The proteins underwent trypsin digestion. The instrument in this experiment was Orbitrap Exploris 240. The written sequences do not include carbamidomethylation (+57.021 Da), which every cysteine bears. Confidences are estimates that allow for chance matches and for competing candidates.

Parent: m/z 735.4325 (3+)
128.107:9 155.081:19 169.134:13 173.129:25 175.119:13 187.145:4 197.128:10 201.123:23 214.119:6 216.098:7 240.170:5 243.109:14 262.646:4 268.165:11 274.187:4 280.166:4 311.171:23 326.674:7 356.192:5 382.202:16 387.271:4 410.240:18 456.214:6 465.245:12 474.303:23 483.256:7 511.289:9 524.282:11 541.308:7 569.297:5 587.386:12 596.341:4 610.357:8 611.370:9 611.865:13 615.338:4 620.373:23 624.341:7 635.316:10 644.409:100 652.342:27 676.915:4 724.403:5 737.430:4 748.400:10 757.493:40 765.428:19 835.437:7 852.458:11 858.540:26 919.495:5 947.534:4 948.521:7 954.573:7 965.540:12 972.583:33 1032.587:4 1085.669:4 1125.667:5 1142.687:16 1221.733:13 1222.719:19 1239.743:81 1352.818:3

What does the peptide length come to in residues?
Residues: 21.

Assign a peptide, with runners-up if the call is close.
VTPVNVNQLPGLNTLGISLVR
Assignment confidence: high, 99%

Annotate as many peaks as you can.
- 155.081: internal PG
- 169.134: internal PV-28
- 173.129: a2
- 175.119: y1
- 197.128: internal PV
- 201.123: b2
- 214.119: internal VN
- 216.098: internal NT
- 243.109: internal NQ
- 268.165: internal LPG
- 274.187: y2
- 280.166: b3-18
- 311.171: internal PVN
- 356.192: internal NQL
- 387.271: y3
- 410.240: internal PVNV
- 474.303: y4
- 483.256: internal PGLNT
- 511.289: b5
- 524.282: internal PVNVN
- 587.386: y5
- 596.341: internal PGLNTL
- 610.357: b6
- 611.370: y12-18^2
- 611.865: y12-17^2
- 620.373: y12^2
- 644.409: y6
- 652.342: internal PVNVNQ
- 676.915: y13^2
- 724.403: b7
- 757.493: y7
- 835.437: b8-17
- 852.458: b8
- 858.540: y8
- 947.534: b9-18
- 948.521: b9-17
- 954.573: y9-18
- 965.540: b9
- 972.583: y9
- 1085.669: y10
- 1125.667: y11-17
- 1142.687: y11
- 1221.733: y12-18
- 1222.719: y12-17
- 1239.743: y12
- 1352.818: y13

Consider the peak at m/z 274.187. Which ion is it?
m/z: 274.187 | Ion: y2 | Description: the last 2 residues (VR), charge 1+

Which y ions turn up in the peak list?
y1, y2, y3, y4, y5, y6, y7, y8, y9, y10, y11, y12 and y13.

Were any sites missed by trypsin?
None present.